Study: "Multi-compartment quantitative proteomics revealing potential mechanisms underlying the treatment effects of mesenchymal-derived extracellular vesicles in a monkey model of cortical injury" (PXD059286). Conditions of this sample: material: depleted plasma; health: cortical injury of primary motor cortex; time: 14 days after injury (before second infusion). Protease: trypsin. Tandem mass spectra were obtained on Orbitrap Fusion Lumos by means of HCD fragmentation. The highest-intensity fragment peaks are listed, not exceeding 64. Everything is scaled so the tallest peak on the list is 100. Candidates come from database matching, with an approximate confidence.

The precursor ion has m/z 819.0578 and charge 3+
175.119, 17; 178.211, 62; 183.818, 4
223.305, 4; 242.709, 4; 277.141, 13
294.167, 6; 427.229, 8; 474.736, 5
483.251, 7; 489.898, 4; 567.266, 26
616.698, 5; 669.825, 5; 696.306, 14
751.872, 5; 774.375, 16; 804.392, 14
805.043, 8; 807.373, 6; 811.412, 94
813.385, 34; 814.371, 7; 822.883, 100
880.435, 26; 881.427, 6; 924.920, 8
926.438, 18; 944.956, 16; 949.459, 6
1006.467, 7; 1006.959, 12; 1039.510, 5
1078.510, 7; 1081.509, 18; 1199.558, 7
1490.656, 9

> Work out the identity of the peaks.
- b13++, 822.883
- y7, 811.412
- precursor-NH3+++, 813.385
- y14++, 880.435
- b5, 567.266
- y8, 926.438
- y18++, 1081.509
- y1, 175.119
- y15++, 944.956
- b6, 696.306
- b2-NH3, 277.141
- b16++ M+1, 1006.959
- y12, 1490.656
- b15++, 924.920
- y4-NH3, 427.229
- b16++, 1006.467
- y10, 1199.558
- b13-NH3++, 814.371
- b8++, 483.251
- b2, 294.167
- y9, 1039.510
- b8-NH3++, 474.736

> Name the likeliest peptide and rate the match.
HRTGDEIRYQC[+57.0215]IN[+0.9840]GFYPATR
How sure: 0.99

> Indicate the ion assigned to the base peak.
Peak m/z 822.883 -> b13++: the first 13 residues (HRTGDEIRYQCIN), charge 2+.

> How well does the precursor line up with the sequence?
From the calculated m/z, 819.0572, an error of +0.7 ppm follows.

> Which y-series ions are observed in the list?
y1, y7, y8, y9, y10, y12, y14, y15 and y18.

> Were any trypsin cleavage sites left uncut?
Number missed: 2, directly after R2 and R8.